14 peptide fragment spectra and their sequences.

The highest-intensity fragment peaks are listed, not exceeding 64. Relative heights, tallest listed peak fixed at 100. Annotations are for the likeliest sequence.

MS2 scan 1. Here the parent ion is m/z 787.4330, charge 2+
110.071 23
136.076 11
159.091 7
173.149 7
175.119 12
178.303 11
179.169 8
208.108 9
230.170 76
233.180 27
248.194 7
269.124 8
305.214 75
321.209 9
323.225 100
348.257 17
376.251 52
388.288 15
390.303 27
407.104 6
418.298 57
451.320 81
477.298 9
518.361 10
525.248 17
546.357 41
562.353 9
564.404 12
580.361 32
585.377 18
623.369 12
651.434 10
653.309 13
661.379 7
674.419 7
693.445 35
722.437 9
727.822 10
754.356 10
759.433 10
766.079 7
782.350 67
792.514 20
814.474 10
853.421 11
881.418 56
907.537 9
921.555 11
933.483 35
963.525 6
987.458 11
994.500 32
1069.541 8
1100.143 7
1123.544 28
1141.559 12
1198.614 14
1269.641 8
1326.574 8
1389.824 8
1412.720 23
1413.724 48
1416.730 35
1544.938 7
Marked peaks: whole tag (305.214); a1 (348.257); b1 (376.251); internal-C[+45.9877]QE (407.104); y1 (451.320); b2 (525.248); y2-H2O (562.353); y2 (580.361); b3 (653.309); y3 (693.445); a4 (754.356); b4 (782.350); y4 (792.514); a5 (853.421); b5 (881.418); y5 (921.555); b6 (994.500); b7 (1123.544); y7 (1198.614)
Possible peptides:
1) [+304.2071]-AC[+45.9877]QEVLEK[+304.2071] (confidence 90%)
Protein: Phosphatidylinositol 4-kinase beta (Pi4kb, Q8BKC8)

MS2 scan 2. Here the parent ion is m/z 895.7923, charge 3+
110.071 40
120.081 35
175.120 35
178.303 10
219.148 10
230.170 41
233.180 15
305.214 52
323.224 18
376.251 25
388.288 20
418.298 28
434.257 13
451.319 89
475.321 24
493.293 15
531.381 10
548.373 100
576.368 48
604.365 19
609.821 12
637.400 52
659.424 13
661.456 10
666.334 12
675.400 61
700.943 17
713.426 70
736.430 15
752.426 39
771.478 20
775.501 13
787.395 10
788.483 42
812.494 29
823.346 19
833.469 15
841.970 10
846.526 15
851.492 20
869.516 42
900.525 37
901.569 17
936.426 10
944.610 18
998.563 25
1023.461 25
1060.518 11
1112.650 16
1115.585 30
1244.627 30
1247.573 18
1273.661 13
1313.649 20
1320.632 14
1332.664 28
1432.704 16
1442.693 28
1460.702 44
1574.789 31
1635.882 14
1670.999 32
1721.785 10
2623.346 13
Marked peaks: y1 (175.120); whole tag (305.214); b1 (434.257); a3 (576.368); b3 (604.365); b4 (675.400); b5 (788.483); y7 (823.346); b6 (901.569); y8 (936.426); y9 (1023.461); y12-CH4SO (1320.632)
Possible peptides:
1) [+304.2071]-EGLALINGTQM[+15.9949]ITSLGC[+45.9877]EALER (confidence 90%)
Protein: Histidine ammonia-lyase (Hal, P35492)

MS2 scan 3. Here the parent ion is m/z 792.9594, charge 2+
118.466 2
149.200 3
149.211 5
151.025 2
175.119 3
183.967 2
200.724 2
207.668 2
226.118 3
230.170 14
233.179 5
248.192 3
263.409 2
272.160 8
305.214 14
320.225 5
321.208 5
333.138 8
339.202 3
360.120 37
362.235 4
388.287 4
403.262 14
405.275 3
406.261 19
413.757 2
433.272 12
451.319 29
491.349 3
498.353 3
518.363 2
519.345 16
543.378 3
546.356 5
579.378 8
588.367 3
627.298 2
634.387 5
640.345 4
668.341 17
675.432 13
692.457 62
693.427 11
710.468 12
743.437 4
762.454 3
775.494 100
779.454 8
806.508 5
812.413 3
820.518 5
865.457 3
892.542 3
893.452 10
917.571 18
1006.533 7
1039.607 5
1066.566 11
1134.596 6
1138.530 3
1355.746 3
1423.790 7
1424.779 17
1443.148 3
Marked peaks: whole tag (305.214); internal-PQL (339.202); b1 (406.261); y1 (451.319); a2 (491.349); b2 (519.345); y2 (579.378); a3 (640.345); b3 (668.341); y3-NH3 (675.432); y3 (692.457); y4 (820.518); a5 (865.457); b5 (893.452); y5 (917.571); b6 (1006.533); y6 (1066.566); b7 (1134.596)
Possible peptides:
1) [+304.2071]-TIC[+45.9877]PQLQK[+304.2071] (confidence 90%)
Protein: D-glutamate cyclase, mitochondrial (Dglucy, Q8BH86)

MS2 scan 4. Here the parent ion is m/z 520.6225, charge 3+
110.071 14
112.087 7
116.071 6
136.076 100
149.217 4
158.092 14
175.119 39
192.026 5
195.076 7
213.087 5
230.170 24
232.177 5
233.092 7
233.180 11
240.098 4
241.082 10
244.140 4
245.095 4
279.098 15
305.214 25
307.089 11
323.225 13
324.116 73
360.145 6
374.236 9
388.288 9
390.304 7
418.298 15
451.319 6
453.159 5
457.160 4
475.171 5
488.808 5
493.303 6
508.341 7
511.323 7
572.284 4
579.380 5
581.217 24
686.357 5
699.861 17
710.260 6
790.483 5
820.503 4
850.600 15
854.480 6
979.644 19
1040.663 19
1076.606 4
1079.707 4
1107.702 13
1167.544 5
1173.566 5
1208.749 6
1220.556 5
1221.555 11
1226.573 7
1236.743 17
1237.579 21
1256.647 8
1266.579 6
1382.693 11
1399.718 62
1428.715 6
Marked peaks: immonium R-NH3 (112.087); y1-NH3 (158.092); y1 (175.119); whole tag (305.214); y2-NH3 (307.089); y2 (324.116); a1 (390.304); b1 (418.298); y3 (453.159); y4 (581.217); y5 (710.260); b2 (850.600); b3 (979.644); a4 (1079.707); b4 (1107.702); a5 (1208.749); b5 (1236.743)
Possible peptides:
1) [+304.2071]-LK[+304.2071]EQEC[+45.9877]R (confidence 90%)
Protein: V-type proton ATPase subunit d 1 (Atp6v0d1, P51863)

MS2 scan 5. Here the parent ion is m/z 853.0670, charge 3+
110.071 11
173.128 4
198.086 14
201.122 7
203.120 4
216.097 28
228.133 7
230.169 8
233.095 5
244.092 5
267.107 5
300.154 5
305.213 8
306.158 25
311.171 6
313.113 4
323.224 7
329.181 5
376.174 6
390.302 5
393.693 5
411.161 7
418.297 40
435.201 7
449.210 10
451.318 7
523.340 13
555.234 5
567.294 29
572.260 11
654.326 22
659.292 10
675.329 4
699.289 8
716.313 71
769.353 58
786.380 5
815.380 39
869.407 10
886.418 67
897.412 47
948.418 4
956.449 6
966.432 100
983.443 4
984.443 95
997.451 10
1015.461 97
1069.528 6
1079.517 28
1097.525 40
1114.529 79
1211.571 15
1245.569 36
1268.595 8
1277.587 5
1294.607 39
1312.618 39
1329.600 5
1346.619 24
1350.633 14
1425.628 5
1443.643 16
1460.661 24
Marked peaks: immonium H (110.071); internal-SL-CO (173.128); internal-QS-H2O (198.086); internal-SL (201.122); internal-QS (216.097); internal-LN (228.133); internal-TM (233.095); internal-DQ (244.092); internal-HE (267.107); internal-VEA (300.154); whole tag (305.213); y2 (306.158); internal-QSL-H2O (311.171); internal-QSL (329.181); a1 (390.302); internal-GSHE (411.161); b1 (418.297); y3 (435.201); y4-NH3 (555.234); b2 (567.294); y4 (572.260); b3 (654.326); y5 (659.292); y6-NH3 (699.289); y6 (716.313); b4 (769.353); y7 (815.380); y8 (886.418); b5 (897.412); a6 (956.449); b6-H2O (966.432); b6 (984.443); y9-H2O (997.451); y9 (1015.461); a7 (1069.528); b7-H2O (1079.517); b7 (1097.525); y10 (1114.529); b8 (1211.571); y11 (1245.569); b9-H2O (1294.607); b9 (1312.618); y12-NH3 (1329.600); y12 (1346.619); y13 (1460.661)
Possible peptides:
1) [+304.2071]-LC[+45.9877]SDQSLNTMVEAVGSHEMR (confidence 90%)
Protein: Perilipin-4 (Plin4, O88492)

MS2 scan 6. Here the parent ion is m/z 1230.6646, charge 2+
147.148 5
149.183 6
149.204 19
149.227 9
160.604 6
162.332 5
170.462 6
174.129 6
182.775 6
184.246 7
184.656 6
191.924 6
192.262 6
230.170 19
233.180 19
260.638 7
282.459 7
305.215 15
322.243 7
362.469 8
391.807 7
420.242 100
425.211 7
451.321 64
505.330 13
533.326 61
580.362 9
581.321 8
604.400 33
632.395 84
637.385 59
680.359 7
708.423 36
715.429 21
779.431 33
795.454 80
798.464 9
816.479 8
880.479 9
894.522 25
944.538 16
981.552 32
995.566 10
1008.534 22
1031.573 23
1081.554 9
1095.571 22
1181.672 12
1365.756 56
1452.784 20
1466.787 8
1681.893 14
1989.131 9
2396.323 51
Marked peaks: whole tag (305.215); b1 (420.242); y1 (451.321); a2 (505.330); b2 (533.326); y2 (580.362); a3 (604.400); b3 (632.395); y3 (637.385); y4 (708.423); b4-CH4SO (715.429); b4 (779.431); y5 (795.454); b5-CH4SO (816.479); b5 (880.479); y6 (894.522); b6-CH4SO (944.538); y7 (981.552); b6 (1008.534); b7-CH4SO (1031.573); b7 (1095.571); y9 (1181.672); y11 (1365.756); y12 (1452.784); y14 (1681.893)
Possible peptides:
1) (tmtpro)-DIVM(ox)TQSPSSLSVSAGEK(tmtpro) (confidence 99%)
Precursor error: +2.9 ppm
Protein: Immunoglobulin kappa variable 8-28 (Igkv8-28, A0A0G2JE47)

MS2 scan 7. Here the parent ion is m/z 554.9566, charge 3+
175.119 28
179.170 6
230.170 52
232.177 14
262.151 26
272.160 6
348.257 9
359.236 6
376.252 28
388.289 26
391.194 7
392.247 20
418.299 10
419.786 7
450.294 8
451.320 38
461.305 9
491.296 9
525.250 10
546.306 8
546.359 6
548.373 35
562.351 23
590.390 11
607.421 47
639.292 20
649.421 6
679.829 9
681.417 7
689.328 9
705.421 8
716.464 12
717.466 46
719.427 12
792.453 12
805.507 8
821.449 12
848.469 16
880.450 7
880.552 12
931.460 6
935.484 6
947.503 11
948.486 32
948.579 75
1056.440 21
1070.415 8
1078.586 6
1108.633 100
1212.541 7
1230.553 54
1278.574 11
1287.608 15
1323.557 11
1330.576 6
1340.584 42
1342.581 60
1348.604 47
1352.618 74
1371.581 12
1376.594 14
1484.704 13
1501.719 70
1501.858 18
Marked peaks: a1 (348.257); b1 (376.252); y1 (451.320); b2 (525.250); y2-NH3 (590.390); y2 (607.421); b3 (639.292); y3-NH3 (705.421); y4-NH3 (792.453); b7 (1056.440); b8 (1212.541); y8 (1287.608)
Possible peptides:
1) [+304.2071]-AC[+45.9877]NNTSDRK[+304.2071] (confidence 90%)
Protein: Inositol 1,4,5-trisphosphate-gated calcium channel ITPR1 (Itpr1, P11881)

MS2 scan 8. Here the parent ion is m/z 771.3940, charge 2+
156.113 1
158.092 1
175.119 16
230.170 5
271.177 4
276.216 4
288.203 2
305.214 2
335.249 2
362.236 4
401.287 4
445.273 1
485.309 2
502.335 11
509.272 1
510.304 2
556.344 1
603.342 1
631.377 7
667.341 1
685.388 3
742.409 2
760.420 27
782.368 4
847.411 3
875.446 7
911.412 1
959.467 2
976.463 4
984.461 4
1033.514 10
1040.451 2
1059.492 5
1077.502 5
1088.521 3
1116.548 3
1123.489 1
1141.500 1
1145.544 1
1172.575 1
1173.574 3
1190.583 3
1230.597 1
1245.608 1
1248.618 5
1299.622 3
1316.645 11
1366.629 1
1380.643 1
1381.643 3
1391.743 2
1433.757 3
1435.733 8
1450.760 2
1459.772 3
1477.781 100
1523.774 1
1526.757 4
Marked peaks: y1-NH3 (158.092); y1 (175.119); y2-NH3 (271.177); y2 (288.203); whole tag (305.214); b1 (362.236); y3 (401.287); b2-CH4SO (445.273); y4-NH3 (485.309); y4 (502.335); b2 (509.272); b4-CH4SO (603.342); y5 (631.377); b4 (667.341); y6-H2O (742.409); y6 (760.420); b5 (782.368); b6-CH4SO (847.411); y7 (875.446); b6 (911.412); y8-NH3 (959.467); y9 (1033.514); b7 (1040.451); b8-CH4SO (1077.502); y10-CH4SO (1116.548); b8-H2O (1123.489); b8 (1141.500); b9-CH4SO (1190.583)
Possible peptides:
1) (tmtpro)-GM(ox)GTDEETLIR (confidence 99%)
Precursor error: +0.4 ppm
Protein: Annexin A13 (Anxa13, Q99JG3)

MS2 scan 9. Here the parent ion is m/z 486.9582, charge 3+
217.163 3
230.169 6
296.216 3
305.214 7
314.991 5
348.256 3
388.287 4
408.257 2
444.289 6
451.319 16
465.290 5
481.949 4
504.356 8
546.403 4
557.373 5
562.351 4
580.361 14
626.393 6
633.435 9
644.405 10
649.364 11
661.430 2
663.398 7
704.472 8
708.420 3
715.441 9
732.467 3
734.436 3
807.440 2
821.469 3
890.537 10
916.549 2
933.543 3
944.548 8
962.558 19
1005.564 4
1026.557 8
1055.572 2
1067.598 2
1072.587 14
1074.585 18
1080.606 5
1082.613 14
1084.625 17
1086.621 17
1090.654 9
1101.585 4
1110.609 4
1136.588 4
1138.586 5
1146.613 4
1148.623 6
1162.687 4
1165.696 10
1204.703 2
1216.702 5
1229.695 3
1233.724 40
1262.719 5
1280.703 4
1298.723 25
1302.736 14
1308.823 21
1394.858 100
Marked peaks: whole tag (305.214); y1 (451.319); a2 (546.403); b2-NH3 (557.373); y2-H2O (562.351); y2 (580.361); a3 (633.435); b3-NH3 (644.405); b3 (661.430); y3-CH4SO (663.398); a4 (704.472); b4-NH3 (715.441); b4 (732.467); y4-CH4SO (734.436); y5-CH4SO (821.469); b6-CH4SO (944.548)
Possible peptides:
1) (tmtpro)-RLSAM(ox)EK(tmtpro) (confidence 90%)
Precursor error: +0.4 ppm
Protein: Myelin protein P0 (Mpz, P27573)

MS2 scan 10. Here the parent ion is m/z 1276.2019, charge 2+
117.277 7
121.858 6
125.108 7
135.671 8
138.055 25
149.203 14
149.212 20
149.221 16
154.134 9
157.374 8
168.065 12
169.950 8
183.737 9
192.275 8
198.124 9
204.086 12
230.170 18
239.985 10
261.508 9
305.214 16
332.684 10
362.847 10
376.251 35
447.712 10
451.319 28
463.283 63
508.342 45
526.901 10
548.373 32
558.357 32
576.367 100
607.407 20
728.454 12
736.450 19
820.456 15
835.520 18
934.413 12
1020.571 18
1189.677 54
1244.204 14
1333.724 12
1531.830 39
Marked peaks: whole tag (305.214); b1 (376.251); y1 (451.319); b2 (463.283); y2 (508.342); a3 (548.373); b3-H2O (558.357); b3 (576.367); y3 (607.407); y4 (736.450); b5 (820.456); y5 (835.520); b7 (1020.571); y8 (1189.677); parent-CH4SO 2+ (1244.204); y10 (1333.724); y12 (1531.830)
Possible peptides:
1) (tmtpro)-ASLPM(ox)LSPTGSPQEVEVGK(tmtpro) (confidence 99%)
Precursor error: +1.3 ppm
Protein: C-type lectin domain family 2 member D (Clec2d, Q91V08)

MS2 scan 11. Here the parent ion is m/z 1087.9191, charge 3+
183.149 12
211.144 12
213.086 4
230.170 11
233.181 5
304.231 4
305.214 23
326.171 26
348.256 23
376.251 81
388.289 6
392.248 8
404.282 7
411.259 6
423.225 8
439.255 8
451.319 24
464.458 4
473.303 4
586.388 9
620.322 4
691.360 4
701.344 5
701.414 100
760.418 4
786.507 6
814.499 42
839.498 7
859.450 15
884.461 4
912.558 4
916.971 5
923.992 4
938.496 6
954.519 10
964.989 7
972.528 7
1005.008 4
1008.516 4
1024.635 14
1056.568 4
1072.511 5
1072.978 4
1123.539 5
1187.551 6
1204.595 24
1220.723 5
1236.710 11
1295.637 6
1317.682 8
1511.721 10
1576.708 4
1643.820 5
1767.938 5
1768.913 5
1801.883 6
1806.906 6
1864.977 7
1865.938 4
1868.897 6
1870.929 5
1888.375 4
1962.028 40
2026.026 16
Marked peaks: internal-PL-CO (183.149); internal-PL (211.144); internal-PD (213.086); whole tag (305.214); internal-PLD (326.171); a1 (348.256); b1 (376.251); internal-PIPD (423.225); internal-PLDI (439.255); y1 (451.319); b2 (473.303); b3 (586.388); b4 (701.414); internal-PK(tmtpro)DD (760.418); a5 (786.507); b5 (814.499); internal-PPPK(tmtpro)D (839.498); internal-PPPK(tmtpro)DD (954.519); y11 2+ (964.989); y12-NH3 2+ (1005.008); y6-CH4SO (1008.516); b7 (1024.635); y6 (1072.511); y7-CH4SO (1123.539); b9 (1236.710); y11-CH4SO (1864.977); y12-CH4SO (1962.028); y12 (2026.026)
Possible peptides:
1) (tmtpro)-APLDIPIPDPPPK(tmtpro)DDEM(ox)ETDK(tmtpro) (confidence 99%)
Precursor error: +1.4 ppm
Protein: Proteasome activator complex subunit 2 (Psme2, P97372)

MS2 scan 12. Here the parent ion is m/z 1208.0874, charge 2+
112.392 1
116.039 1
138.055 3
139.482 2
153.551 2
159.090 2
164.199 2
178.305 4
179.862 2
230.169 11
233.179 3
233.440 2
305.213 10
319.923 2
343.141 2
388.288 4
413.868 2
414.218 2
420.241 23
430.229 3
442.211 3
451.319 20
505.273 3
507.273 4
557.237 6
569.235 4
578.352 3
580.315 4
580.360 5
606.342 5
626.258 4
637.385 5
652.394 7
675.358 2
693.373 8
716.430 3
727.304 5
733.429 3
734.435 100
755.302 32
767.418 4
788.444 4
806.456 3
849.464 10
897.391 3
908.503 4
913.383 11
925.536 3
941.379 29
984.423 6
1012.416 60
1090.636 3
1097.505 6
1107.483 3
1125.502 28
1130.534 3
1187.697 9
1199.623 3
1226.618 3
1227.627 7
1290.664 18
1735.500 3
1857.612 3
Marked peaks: immonium W (159.090); whole tag (305.213); internal-PGGM (343.141); b1 (420.241); internal-PGGMV (442.211); y1 (451.319); internal-PGGMVD (557.237); b2 (569.235); y2 (580.360); b3 (626.258); y3 (637.385); y11-H2O 2+ (693.373); y4-H2O (716.430); a4 (727.304); y4 (734.435); b4 (755.302); y5 (849.464); a5 (913.383); b5 (941.379); a6 (984.423); b6 (1012.416); a7 (1097.505); b7-H2O (1107.483); b7 (1125.502); y10 (1290.664)
Possible peptides:
1) [+304.2071]-DC[+45.9877]GEWAIPGGMVDPGEK[+304.2071] (confidence 90%)
Protein: ADP-ribose pyrophosphatase, mitochondrial (Nudt9, Q8BVU5)

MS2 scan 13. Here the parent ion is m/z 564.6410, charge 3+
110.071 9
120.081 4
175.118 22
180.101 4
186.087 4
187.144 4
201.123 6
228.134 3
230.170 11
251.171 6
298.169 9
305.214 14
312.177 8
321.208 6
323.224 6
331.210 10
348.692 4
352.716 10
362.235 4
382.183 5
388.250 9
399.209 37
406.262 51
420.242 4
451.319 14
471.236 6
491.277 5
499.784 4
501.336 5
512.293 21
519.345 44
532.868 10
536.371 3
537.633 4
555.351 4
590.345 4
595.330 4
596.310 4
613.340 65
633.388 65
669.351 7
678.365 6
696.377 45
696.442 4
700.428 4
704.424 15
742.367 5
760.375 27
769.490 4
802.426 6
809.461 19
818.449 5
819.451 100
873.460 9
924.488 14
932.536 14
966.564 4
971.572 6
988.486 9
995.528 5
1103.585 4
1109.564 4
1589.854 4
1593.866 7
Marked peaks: immonium H (110.071); y1 (175.118); internal-NA (186.087); internal-LS (201.123); internal-LN (228.134); y5-H2O 2+ (298.169); whole tag (305.214); y2 (312.177); y3-NH3 (382.183); y3 (399.209); b1 (406.262); b2-H2O (501.336); y4 (512.293); b2 (519.345); y5-H2O (595.330); y5-NH3 (596.310); y5 (613.340); b3 (633.388); y6-CH4SO (696.377); b4 (704.424); y6-H2O (742.367); y6 (760.375); b5-NH3 (802.426); y7-CH4SO (809.461); b5 (819.451); y7 (873.460); y8-CH4SO (924.488); b6 (932.536); y8 (988.486); y9-CH4SO (995.528); y10-CH4SO (1109.564)
Possible peptides:
1) (tmtpro)-TLNADLM(ox)TLSHR (confidence 99%)
Precursor error: +0.9 ppm
Protein: Laminin subunit alpha-1 (Lama1, P19137)

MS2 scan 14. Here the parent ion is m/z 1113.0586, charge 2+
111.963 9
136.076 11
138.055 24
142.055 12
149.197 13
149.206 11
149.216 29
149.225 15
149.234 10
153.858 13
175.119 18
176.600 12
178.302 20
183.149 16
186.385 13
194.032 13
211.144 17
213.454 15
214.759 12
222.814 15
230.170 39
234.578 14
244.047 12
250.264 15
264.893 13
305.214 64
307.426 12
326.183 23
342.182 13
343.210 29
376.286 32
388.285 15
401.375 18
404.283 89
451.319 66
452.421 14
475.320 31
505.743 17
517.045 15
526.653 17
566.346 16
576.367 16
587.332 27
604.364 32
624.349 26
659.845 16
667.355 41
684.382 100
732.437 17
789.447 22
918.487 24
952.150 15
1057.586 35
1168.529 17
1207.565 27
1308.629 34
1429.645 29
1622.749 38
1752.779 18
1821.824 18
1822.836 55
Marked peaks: immonium Y (136.076); y1 (175.119); whole tag (305.214); y3-NH3 (326.183); internal-PPF (342.182); y3 (343.210); a1 (376.286); b1 (404.283); b2 (475.320); a3 (576.367); y5 (587.332); b3 (604.364); y6-NH3 (667.355); y6 (684.382); b5 (789.447); b6 (918.487); y9 (1057.586); b8 (1168.529); y16 (1821.824)
Possible peptides:
1) [+304.2071]-VAEGQETC[+45.9877]PYLPPFPAR (confidence 90%)
Protein: Large ribosomal subunit protein mL38 (Mrpl38, Q8K2M0)

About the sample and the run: This sample is of Mus musculus origin. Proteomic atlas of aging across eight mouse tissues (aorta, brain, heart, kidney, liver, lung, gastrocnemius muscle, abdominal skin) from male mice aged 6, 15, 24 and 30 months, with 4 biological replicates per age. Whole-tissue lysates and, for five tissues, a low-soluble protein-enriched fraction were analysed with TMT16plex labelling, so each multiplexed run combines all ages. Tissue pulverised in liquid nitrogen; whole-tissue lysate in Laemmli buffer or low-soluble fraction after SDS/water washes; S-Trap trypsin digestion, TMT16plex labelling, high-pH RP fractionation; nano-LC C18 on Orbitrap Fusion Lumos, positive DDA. Protein cleavage by trypsin. Acquired on Orbitrap Fusion Lumos.